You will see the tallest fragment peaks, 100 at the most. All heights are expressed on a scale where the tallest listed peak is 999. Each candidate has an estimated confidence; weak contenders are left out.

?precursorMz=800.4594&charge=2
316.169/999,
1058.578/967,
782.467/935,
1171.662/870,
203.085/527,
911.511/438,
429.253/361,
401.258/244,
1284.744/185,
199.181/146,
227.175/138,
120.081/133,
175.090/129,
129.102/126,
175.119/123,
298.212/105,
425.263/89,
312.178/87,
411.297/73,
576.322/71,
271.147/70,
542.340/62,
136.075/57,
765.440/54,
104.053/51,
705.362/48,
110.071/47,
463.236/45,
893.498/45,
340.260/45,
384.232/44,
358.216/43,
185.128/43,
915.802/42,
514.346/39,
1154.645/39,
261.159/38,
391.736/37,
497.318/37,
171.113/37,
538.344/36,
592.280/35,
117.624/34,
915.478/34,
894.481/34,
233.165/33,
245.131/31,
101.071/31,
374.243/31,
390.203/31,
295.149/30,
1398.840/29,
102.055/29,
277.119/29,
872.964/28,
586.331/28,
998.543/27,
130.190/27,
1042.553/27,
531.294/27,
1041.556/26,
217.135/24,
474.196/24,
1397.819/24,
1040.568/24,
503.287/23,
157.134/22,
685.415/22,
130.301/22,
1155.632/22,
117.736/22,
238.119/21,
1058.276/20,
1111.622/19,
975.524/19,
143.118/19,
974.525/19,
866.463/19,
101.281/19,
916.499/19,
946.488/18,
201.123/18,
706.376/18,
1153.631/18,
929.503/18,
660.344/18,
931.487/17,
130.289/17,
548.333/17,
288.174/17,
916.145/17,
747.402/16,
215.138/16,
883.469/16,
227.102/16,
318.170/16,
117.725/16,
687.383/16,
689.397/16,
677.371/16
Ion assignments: 175.12 -> y1 +R | 312.18 -> y2 +H | 425.26 -> y3 +I | 538.34 -> y4 +I | 685.42 -> y5 +F | 782.47 -> y6 +P | 391.74 -> y6^2 | 911.51 -> y7 +E | 1058.58 -> y8 +F | 1171.66 -> y9 +L | 586.33 -> y9^2 | 1284.74 -> y10 +I | 1397.82 -> y11 +L | 203.09 -> b2 +MA | 316.17 -> b3 +L | 429.25 -> b4 +I | 542.34 -> b5 +L | 295.15 -> y2-NH3 | 765.44 -> y6-NH3 | 893.50 -> y7-H2O | 894.48 -> y7-NH3 | 1040.57 -> y8-H2O | 1041.56 -> y8-NH3 | 1154.65 -> y9-NH3 | 175.09 -> a2 | 288.17 -> a3 | 401.26 -> a4 | 157.13 -> int AL-CO | 185.13 -> int AL | 199.18 -> int LI-CO | 227.10 -> int EP | 227.18 -> int LI | 233.17 -> int LF-CO | 261.16 -> int LF | 277.12 -> int FE | 298.21 -> int ALI | 340.26 -> int LIL | 374.24 -> int ILF | 390.20 -> int LFE | 411.30 -> int ALIL | 503.29 -> int ILFE | 102.06 -> imm(E) | 104.05 -> imm(M) | 110.07 -> imm(H) | 120.08 -> imm(F) | 1042.55 -> y8-NH3+i
Candidates:
1. MALILFEPFIIHR: 0.99
Modified residues: none | Formula: C78H122N18O16S | Theoretical neutral mass: 1598.9007 Da | Share of listed intensity explained: 83% | Cleavages seen: 11 of 12 | Organism: Akkermansia muciniphila | Residues whose order the peaks leave open: M1-A2

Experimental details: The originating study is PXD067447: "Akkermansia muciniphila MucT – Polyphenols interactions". This one is from Akkermansia muciniphila ATCC BAA-835. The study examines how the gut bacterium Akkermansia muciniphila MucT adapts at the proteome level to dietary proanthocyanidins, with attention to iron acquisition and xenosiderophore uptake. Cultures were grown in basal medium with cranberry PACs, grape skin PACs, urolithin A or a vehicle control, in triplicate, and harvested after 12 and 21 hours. Sample details: strain: MucT (ATCC BAA-835); material: cells; medium: basal medium; treatment: vehicle control; time: 21 h. Enzyme used for proteolysis: trypsin. Acquired on Orbitrap Exploris 480 with HCD.